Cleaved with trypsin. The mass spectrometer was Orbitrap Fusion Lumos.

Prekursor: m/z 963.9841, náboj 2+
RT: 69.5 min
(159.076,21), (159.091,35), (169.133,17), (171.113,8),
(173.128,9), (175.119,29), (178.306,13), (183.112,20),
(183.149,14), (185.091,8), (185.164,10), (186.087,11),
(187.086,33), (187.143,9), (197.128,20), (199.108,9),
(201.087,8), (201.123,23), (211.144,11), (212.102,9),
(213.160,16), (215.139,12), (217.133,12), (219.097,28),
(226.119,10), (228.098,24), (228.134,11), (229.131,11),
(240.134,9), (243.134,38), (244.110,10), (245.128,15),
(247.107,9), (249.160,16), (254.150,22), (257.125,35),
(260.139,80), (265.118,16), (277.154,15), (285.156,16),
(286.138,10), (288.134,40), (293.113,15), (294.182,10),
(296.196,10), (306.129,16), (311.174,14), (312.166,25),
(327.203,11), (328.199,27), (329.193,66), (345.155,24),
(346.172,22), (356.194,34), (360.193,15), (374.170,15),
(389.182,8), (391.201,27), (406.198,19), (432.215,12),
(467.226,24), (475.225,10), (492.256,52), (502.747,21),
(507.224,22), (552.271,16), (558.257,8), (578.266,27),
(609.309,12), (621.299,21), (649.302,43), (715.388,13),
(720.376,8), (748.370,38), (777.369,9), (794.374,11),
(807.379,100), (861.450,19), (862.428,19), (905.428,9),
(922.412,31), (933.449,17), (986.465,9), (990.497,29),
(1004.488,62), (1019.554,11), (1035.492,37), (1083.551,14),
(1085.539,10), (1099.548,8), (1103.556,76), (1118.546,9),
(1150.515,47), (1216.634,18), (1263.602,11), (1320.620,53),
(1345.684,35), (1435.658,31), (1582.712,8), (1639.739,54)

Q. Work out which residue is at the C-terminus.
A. Residue: glutamate (E).

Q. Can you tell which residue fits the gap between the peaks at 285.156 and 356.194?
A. The separation is 71.038, consistent with alanine (A) at residue mass 71.037.

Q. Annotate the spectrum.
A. y2 at 219.10 | y3 at 306.13 | b3 at 228.13 | b4 at 285.16 | b5 at 356.19 | b10 at 933.45 | b11 at 1004.49 | b12 at 1103.56 | b13 at 1216.63 | b14 at 1345.68 | y2-H2O at 201.09 | b12-H2O at 1085.54 | a5 at 328.20

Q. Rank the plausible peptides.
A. VGAGAPVYM[Oxidation]AAVLEYLSAE
How sure: 99%

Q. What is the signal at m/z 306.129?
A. m/z 306.129 corresponds to y3, i.e. the last 3 residues (SAE), charge 1+.

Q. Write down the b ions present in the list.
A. b3, b4, b5, b10, b11, b12, b13 and b14.

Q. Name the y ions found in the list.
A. y2 and y3.